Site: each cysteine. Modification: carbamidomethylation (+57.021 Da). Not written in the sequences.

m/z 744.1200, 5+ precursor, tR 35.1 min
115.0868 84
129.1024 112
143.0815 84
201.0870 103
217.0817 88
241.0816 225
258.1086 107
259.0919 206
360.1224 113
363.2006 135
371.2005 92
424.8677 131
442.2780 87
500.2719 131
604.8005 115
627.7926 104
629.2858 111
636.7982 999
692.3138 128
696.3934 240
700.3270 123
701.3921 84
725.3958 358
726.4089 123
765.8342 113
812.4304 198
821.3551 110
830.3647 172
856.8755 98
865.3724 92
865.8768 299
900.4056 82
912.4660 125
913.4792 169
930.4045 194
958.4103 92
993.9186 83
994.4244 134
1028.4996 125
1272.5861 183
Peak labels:
y3 +HSK	371.2005
y7	725.3958
y7^2+	363.2006
y8 +S	812.4304
y9 +T	913.4792
y10 +D	1028.4996
y12 +PM(+15.99)	1272.5861
y12^2+	636.7982
y12^3+	424.8677
y14^2+ +EE	765.8342
y15^2+ +E	830.3647
y16^2+ +A	865.8768
y17^2+ +E	930.4045
y18^2+ +Q	994.4244
b4	500.2719
b6 +PV	696.3934
b8 +SE	912.4660
b15^2+	865.3724
b17^2+ +QE	993.9186
y1-H2O	129.1024
y12-CH4SO^2+	604.8005
y12-H2O^2+	627.7926
y13-H2O^2+	692.3138
y15-H2O^2+	821.3551
y16-H2O^2+	856.8755
int. EA	201.0870
int. SE	217.0817
int. EE-H2O	241.0816
int. EQ	258.1086
int. EE	259.0919
int. PM(+15.99)D	360.1224
Putative peptide: IKEEPVSEEGEEDEEQEAEEEPM(+15.99)DTSPSGLHSK, very likely, 90%
Theoretical neutral mass: 3715.5690 Da
Explained intensity: 86%
Bond coverage: 14 of 32

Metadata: Organism of origin: Homo sapiens. Protease: trypsin. Dissociation method: HCD.